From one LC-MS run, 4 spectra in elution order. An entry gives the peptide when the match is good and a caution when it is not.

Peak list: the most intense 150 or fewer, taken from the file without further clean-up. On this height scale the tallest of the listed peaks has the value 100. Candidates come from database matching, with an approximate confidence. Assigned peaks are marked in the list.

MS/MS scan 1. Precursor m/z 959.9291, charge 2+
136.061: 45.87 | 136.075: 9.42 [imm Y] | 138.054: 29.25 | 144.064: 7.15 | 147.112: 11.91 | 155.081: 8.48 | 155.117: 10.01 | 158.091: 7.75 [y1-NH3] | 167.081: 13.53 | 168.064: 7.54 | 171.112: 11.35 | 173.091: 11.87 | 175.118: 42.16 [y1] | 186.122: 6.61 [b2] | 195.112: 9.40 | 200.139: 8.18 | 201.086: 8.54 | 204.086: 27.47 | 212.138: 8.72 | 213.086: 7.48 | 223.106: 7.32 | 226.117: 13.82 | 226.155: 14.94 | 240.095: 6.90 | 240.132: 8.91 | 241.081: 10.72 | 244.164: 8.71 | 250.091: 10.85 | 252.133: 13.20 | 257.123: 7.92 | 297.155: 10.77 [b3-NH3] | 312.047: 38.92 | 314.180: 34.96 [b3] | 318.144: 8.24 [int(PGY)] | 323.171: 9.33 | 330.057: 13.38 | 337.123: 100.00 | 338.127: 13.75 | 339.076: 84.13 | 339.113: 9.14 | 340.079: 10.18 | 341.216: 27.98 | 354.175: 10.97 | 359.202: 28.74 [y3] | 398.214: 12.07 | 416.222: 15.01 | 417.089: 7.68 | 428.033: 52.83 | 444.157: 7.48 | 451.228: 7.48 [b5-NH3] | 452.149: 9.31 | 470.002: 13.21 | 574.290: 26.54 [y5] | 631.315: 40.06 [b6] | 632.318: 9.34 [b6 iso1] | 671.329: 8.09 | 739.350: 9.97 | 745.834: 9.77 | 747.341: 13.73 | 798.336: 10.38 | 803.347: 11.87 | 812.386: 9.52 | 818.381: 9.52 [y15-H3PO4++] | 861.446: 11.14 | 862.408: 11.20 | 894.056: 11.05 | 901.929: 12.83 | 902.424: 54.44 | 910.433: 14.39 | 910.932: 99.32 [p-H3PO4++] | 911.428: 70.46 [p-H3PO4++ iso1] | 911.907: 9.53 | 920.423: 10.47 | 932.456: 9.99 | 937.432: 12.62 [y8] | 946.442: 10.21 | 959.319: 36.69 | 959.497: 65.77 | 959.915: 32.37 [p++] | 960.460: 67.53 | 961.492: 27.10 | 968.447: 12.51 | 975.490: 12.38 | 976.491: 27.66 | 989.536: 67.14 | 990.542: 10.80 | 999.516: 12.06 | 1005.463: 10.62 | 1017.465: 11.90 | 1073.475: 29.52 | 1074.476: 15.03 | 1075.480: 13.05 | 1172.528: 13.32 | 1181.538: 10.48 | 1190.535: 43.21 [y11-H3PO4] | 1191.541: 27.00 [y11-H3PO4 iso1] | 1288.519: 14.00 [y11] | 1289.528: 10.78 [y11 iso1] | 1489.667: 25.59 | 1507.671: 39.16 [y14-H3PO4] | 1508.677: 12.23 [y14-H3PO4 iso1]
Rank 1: KGQPGYPSS(ph)AEYSQPSR
Match probability: 65%
Competing matches: KGQPGYPS(ph)SAEYSQPSR (20%)
The doubt is over which residue is modified.

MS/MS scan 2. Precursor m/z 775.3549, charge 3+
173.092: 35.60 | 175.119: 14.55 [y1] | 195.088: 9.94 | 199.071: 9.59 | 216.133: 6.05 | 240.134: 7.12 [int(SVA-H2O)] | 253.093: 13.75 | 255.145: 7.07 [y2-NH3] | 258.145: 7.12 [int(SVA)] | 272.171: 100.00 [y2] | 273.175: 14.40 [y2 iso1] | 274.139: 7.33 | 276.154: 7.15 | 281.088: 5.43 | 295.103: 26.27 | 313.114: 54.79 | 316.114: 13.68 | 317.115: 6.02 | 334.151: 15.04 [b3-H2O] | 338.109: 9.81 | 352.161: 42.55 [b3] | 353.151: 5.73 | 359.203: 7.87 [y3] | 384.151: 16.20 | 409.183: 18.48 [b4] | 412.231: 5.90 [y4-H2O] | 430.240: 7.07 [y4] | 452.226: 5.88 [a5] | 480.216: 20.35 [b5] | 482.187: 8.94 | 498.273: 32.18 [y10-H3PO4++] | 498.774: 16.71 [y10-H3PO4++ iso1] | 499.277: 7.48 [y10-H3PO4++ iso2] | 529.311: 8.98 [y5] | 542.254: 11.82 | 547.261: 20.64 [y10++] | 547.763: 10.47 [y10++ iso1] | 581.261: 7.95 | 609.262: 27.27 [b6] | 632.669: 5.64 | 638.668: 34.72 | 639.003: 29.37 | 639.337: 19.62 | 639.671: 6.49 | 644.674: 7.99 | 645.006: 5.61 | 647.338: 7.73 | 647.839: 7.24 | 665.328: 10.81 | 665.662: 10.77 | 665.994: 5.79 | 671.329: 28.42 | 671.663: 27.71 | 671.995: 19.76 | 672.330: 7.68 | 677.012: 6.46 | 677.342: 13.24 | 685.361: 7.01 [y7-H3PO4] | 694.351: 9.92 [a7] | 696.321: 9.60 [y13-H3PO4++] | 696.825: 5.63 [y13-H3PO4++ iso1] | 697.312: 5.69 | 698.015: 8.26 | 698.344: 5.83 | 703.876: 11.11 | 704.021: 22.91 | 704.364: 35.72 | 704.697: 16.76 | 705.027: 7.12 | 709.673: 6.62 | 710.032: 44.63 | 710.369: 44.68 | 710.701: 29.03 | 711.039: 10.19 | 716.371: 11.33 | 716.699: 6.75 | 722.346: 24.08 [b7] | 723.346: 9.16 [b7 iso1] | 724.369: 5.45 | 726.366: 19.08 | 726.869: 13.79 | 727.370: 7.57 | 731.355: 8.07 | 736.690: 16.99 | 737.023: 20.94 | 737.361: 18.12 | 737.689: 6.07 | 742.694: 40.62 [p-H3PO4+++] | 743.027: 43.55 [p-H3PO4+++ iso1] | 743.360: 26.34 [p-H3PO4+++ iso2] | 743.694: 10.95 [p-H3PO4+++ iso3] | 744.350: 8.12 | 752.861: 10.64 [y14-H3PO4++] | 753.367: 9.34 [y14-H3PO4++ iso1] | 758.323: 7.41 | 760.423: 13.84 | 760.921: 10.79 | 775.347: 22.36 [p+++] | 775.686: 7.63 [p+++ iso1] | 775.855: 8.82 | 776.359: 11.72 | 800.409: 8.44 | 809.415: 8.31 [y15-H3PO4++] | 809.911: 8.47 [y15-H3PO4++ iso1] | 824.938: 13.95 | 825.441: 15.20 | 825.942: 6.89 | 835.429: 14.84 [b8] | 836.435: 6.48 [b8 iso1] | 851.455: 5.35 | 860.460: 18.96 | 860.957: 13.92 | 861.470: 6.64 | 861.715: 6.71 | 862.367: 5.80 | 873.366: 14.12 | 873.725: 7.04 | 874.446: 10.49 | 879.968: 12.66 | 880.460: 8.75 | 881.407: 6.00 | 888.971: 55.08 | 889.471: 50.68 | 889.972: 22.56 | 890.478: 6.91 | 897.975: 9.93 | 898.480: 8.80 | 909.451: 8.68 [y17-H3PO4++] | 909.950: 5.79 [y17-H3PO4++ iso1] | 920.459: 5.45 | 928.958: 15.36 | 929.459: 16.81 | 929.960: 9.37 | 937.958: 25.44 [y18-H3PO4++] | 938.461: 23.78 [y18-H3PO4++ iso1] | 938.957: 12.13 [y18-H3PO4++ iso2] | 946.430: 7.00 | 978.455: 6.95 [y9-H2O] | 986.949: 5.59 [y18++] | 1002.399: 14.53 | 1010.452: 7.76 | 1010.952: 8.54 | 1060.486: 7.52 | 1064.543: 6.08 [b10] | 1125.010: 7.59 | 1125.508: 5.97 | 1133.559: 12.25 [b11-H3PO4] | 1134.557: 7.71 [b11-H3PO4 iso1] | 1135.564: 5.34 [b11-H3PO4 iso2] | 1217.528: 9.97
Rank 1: VDHGAEIITQS(ph)PGRS(ph)SVASPR
Match probability: 50%
Competing matches: VDHGAEIITQS(ph)PGRSS(ph)VASPR (40%)
The doubt is over which residue is modified.

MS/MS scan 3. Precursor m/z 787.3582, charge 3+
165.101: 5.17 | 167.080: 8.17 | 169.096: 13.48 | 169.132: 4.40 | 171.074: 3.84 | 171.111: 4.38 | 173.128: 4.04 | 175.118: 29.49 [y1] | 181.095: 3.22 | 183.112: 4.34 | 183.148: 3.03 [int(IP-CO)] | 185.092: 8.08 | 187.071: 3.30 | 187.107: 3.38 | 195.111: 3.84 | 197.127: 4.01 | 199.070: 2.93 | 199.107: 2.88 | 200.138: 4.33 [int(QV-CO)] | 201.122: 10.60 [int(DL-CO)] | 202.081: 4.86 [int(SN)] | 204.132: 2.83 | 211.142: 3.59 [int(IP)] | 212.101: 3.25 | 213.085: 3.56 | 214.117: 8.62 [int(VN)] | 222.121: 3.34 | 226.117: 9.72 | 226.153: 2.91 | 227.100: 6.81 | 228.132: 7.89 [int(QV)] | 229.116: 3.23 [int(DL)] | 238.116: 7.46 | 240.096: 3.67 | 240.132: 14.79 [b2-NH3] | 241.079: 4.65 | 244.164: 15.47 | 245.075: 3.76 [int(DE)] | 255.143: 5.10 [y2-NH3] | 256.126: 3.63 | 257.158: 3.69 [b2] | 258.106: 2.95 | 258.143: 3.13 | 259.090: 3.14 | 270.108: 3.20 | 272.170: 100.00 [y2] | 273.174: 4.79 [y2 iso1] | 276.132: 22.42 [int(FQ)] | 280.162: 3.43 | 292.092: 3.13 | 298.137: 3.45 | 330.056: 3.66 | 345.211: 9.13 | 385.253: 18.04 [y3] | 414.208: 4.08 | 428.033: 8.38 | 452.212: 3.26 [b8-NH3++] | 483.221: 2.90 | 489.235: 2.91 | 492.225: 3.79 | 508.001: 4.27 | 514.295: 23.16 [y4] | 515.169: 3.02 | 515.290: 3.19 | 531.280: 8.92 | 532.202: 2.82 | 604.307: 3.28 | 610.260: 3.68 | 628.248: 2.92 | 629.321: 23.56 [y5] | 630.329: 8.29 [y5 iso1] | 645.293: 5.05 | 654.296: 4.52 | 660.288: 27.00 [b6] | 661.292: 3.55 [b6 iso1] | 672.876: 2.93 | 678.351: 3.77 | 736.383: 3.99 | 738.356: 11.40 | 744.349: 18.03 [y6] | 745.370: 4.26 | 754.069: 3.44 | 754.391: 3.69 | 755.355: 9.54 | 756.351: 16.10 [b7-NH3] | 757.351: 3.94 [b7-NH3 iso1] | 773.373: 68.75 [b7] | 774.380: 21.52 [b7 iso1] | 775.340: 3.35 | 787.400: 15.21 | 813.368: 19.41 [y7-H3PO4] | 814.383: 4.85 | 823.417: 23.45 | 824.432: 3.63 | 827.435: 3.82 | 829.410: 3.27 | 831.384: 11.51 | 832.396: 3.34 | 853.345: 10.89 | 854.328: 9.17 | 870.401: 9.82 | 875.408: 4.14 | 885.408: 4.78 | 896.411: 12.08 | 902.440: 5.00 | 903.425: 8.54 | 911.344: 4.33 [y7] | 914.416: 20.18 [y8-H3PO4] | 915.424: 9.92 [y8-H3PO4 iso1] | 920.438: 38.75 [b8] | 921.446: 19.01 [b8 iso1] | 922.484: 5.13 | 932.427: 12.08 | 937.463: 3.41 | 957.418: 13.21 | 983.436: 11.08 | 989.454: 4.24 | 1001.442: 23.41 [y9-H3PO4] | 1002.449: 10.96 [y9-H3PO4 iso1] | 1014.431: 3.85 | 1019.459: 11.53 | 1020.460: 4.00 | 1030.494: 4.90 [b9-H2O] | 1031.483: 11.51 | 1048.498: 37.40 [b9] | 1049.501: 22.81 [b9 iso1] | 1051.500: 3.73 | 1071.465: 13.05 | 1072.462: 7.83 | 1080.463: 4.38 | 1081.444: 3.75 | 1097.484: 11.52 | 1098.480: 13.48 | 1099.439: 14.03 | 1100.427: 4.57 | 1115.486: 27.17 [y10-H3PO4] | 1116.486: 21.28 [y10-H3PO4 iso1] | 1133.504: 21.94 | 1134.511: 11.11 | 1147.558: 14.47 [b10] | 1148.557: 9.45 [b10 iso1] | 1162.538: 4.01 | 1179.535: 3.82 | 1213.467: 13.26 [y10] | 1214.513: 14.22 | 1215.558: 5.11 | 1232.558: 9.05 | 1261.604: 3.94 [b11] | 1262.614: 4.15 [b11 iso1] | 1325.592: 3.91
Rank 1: KQSSNDLFQVNSTS(ph)DDEIPR
Match probability: 75%
Competing matches: KQSSNDLFQVNS(ph)TSDDEIPR (10%)
The doubt is over which residue is modified.

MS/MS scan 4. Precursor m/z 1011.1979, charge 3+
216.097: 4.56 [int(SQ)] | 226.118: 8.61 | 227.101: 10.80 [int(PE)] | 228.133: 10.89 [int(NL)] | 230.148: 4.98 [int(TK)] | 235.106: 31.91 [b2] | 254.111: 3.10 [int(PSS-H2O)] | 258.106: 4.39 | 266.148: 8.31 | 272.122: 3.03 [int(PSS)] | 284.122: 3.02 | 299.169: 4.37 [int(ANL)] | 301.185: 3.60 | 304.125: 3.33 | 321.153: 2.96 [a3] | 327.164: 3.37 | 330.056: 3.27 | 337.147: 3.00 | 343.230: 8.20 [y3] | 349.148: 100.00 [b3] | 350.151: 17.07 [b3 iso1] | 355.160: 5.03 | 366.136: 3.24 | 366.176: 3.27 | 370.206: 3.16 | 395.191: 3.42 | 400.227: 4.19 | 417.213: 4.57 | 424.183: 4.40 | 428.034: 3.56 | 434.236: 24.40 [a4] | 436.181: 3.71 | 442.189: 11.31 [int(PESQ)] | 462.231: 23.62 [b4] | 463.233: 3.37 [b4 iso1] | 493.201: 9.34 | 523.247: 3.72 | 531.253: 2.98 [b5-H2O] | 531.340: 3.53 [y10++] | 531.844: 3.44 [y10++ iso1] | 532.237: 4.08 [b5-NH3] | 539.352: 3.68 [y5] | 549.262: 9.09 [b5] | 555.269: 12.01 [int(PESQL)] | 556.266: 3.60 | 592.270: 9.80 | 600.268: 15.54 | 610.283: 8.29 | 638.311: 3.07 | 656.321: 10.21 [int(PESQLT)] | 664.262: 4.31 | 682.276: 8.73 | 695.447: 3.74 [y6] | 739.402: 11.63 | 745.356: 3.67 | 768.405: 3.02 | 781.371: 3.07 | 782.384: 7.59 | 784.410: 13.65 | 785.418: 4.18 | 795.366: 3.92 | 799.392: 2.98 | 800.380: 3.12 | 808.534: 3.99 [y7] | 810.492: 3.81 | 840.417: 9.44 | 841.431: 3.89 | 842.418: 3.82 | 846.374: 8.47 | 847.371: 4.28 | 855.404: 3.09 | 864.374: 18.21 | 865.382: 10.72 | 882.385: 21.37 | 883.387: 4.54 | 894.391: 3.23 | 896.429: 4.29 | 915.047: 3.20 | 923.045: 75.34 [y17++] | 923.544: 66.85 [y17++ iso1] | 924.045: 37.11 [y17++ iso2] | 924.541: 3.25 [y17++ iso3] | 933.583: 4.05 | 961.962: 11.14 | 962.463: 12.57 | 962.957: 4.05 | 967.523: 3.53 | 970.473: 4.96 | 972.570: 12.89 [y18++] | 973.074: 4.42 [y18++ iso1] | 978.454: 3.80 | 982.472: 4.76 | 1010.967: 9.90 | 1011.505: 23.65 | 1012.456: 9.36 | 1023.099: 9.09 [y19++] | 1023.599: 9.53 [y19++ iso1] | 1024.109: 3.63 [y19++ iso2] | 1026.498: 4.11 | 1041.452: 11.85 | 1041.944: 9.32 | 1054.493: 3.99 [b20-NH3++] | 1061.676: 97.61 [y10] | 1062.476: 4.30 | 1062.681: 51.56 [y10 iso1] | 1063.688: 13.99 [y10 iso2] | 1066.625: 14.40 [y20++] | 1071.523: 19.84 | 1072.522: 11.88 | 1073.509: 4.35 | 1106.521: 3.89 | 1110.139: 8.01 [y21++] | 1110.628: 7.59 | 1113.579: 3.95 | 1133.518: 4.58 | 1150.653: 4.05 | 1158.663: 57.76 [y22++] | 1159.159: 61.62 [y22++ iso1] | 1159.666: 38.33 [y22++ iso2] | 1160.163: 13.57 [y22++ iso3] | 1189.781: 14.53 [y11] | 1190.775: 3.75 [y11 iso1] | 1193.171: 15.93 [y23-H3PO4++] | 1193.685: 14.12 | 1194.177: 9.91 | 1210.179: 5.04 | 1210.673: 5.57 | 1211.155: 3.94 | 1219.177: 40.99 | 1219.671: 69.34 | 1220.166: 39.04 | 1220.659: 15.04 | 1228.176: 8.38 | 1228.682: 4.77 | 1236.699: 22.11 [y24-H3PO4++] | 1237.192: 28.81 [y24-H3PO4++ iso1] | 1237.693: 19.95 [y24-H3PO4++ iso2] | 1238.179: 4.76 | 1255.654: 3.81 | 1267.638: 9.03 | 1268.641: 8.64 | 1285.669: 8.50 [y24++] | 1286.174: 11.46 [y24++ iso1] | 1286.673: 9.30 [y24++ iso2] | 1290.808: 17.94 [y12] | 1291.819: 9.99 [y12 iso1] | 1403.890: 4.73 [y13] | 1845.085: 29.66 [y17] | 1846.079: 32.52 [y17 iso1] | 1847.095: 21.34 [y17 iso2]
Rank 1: YANLSS(ph)PSSTVPESQLTKPGVIRPVPVK
Match probability: 99%
Competing matches: nothing close
PTMs: phosphorylation on S6 | Precursor error: -2.4 ppm | Explained intensity: 61%

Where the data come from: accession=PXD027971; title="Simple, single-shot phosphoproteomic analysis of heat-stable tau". The study covers Macaca mulatta and Rattus norvegicus. Experimental condition: material: dorsolateral prefrontal cortex; time: 25.3 years of age; age group: aged; extract: heat-stable fraction, TiO2 phosphopeptide enrichment. Peptides were produced with trypsin as the protease. Acquisition instrument: Q Exactive.